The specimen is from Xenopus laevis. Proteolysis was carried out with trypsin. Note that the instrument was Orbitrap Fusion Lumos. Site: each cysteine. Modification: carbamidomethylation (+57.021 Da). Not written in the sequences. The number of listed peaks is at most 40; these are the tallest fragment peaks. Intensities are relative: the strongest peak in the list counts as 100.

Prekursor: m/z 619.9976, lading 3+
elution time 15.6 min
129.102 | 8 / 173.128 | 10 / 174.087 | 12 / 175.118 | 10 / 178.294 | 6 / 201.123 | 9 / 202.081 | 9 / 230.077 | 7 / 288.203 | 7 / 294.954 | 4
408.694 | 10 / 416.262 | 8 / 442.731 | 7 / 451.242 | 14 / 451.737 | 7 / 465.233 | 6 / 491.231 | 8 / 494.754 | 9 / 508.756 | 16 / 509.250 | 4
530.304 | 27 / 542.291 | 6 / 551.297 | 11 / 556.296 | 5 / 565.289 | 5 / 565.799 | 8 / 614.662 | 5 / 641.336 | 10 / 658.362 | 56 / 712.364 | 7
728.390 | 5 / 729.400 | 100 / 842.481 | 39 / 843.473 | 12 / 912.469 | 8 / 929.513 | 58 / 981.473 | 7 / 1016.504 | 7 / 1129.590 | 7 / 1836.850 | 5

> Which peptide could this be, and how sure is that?
NSKKENDLSLAQNQLR - 99%

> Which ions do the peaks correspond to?
internal LS-CO 173.128 | a2 174.087 | y1 175.118 | internal LS 201.123 | b2 202.081 | internal ND 230.077 | y2 288.203 | b7 2+ 408.694 | y3 416.262 | b8 2+ 465.233 | b9 2+ 508.756 | y4 530.304 | b10-H2O 2+ 556.296 | b10 2+ 565.289 | y5-NH3 641.336 | y5 658.362 | y6-NH3 712.364 | y6 729.400 | y7 842.481 | y8 929.513 | b9 1016.504 | b10 1129.590

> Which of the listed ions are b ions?
b2, b7, b8, b9 and b10.

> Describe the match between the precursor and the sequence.
Calculation gives m/z 619.9974, hence an error of +0.3 ppm.

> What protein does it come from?
Lamin-B3 (lmnb3.L, P10999), residues 119 to 134.